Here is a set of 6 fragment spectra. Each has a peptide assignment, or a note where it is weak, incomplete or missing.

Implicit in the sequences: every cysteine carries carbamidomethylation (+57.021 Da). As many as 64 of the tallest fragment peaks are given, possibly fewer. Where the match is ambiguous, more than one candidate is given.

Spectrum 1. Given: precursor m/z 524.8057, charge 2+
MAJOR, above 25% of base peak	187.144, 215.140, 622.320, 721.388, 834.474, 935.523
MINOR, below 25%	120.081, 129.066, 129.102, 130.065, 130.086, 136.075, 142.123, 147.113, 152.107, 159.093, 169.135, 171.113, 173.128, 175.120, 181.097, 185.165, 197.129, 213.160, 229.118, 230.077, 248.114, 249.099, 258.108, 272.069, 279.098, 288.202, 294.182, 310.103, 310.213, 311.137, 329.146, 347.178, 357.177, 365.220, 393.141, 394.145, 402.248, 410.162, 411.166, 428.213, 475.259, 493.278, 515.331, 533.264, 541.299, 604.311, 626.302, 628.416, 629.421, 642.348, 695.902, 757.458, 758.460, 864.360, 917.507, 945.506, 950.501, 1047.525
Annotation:
834.47: y7
721.39: y6
935.52: y8
187.14: a2
622.32: y5
215.14: b2
197.13: b2-H2O
310.21: b3-H2O
493.28: y4
294.18: y2
147.11: y1
365.22: y3
428.21: internal VEQA
185.17: internal LV-CO
604.31: y5-H2O
120.08: F immonium
129.10: y1-H2O
329.15: internal EQA
311.14: internal EQA-H2O
229.12: internal VE
258.11: internal EQ
357.18: internal VEQ
917.51: y8-H2O
130.09: y1-NH3
213.16: internal LV
Top candidate: ITLVEQAFK
Est. probability: 0.99
Formula: C49H81N11O14; Intensity explained: 69%; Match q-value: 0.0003; Order not fixed by the main ion series: none

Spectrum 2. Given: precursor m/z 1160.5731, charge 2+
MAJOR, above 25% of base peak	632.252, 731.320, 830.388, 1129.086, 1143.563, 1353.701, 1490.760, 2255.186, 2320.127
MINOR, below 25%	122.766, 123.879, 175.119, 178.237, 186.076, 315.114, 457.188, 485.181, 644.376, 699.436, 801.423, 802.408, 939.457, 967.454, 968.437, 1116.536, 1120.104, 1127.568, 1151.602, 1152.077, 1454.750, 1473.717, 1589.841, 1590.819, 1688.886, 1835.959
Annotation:
1353.70: y12
1490.76: y13
731.32: b6
632.25: b5
2320.13: precursor
830.39: b7
1143.56: y10
485.18: b4
1589.84: y14
967.45: b8
644.38: y5
175.12: y1
1688.89: y15
939.46: a8
457.19: a4
1835.96: y16
1473.72: y13-NH3
Top candidate: (+42.01)-SSMHFVVHPLPGTEDQLIDR
Est. probability: 0.90
Formula: C102H158N28O32S; Intensity explained: 70%; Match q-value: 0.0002; Order not fixed by the main ion series: S1-H4, P9-L10, P11-D15, Q16-D19

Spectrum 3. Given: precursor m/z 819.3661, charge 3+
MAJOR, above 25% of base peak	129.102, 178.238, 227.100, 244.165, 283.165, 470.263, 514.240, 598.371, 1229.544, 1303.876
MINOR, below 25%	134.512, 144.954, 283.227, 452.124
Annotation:
244.17: y2
470.26: y4
1229.54: y10
129.10: y1-H2O
514.24: b9²⁺
Top candidate: VPEKVEDDDEADEEEEKPEPK
Est. probability: 0.60
Runners-up: something else (prob. 0.40)

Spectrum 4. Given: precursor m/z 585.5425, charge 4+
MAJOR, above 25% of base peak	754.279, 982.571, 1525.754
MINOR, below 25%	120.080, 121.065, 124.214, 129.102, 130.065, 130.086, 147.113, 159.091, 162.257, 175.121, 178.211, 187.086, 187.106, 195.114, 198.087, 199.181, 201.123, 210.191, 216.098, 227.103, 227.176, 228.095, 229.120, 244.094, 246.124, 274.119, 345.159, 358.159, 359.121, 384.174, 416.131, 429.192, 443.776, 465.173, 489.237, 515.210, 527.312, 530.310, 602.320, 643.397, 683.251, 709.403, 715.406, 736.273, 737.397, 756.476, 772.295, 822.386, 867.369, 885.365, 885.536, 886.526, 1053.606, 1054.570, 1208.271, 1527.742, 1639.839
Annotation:
982.57: y8
754.28: b7-H2O
772.30: b7
1053.61: y9
199.18: internal LI-CO
274.12: internal SW
530.31: y4
159.09: W immonium
527.31: y9²⁺
147.11: y1
885.37: b8
756.48: y6
867.37: b8-H2O
643.40: y5
246.12: internal SW-CO
737.40: internal PELIHF
683.25: b6-H2O
227.10: internal PE
465.17: b4-H2O
345.16: internal SWA
885.54: y7
129.10: y1-H2O
130.09: y1-NH3
216.10: internal QS
120.08: F immonium
227.18: internal LI
198.09: internal QS-H2O
Top candidate: ESEHMSALQSWAPELIHFVK
Est. probability: 0.90
Formula: C106H159N27O31S; Intensity explained: 63%; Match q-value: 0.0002; Order not fixed by the main ion series: E1-A7, Q9-W11, H17-V19

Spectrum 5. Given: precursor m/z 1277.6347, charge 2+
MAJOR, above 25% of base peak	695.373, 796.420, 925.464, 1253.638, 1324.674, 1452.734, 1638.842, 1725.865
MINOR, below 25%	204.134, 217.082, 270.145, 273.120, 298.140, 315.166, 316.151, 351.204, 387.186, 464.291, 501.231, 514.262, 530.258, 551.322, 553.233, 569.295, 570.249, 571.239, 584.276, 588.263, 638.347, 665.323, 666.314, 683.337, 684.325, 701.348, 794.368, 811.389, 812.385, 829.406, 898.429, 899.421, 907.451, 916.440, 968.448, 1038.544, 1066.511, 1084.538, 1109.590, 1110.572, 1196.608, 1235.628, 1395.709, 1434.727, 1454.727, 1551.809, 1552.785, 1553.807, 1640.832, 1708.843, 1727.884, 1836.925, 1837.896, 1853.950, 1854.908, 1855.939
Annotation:
1452.73: y16
1253.64: y13
925.46: y9
1324.67: y14
1725.87: y19
796.42: y8
695.37: y7
1638.84: y18
1038.54: y10
1395.71: y15
351.20: y3
588.26: b6
1551.81: y17
298.14: b3-H2O
1196.61: y12
684.33: b7-NH3
316.15: b3
701.35: b7
387.19: b4
570.25: b6-H2O
907.45: y9-H2O
683.34: b7-H2O
1109.59: y11
551.32: y5
204.13: y2
638.35: y6
1084.54: y23²⁺
812.39: b8-NH3
501.23: b5
571.24: b6-NH3
464.29: y4
829.41: b8
273.12: internal ANS
1434.73: y16-H2O
899.42: b9-NH3
916.44: b9
315.17: internal NSL
1708.84: y19-NH3
217.08: b2
1235.63: y13-H2O
898.43: b9-H2O
811.39: b8-H2O
Top candidate: DTVANSLQSSVGAAGSAIETGSSLFGK
Est. probability: 0.99
Formula: C107H176N30O42; Intensity explained: 84%; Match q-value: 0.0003; Order not fixed by the main ion series: D1-T2, G26-K27

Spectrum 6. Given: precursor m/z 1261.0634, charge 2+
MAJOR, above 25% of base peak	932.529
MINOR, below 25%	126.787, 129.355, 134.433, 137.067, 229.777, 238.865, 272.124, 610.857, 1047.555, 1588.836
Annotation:
932.53: y8
1047.56: y9
272.12: b3
Top candidate: GDVFSYAEDDM(+15.99)VEDPHLSTHLK
Est. probability: 0.60
Runners-up: something else (prob. 0.40)

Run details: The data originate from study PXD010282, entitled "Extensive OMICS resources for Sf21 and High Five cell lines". Organisms in this study: Spodoptera frugiperda and Trichoplusia ni. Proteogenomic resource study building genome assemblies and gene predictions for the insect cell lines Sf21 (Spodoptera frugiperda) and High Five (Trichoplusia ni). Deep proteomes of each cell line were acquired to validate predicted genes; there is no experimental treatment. The enzyme used for digestion was trypsin. Note that fragments of known charge are reported as if singly charged.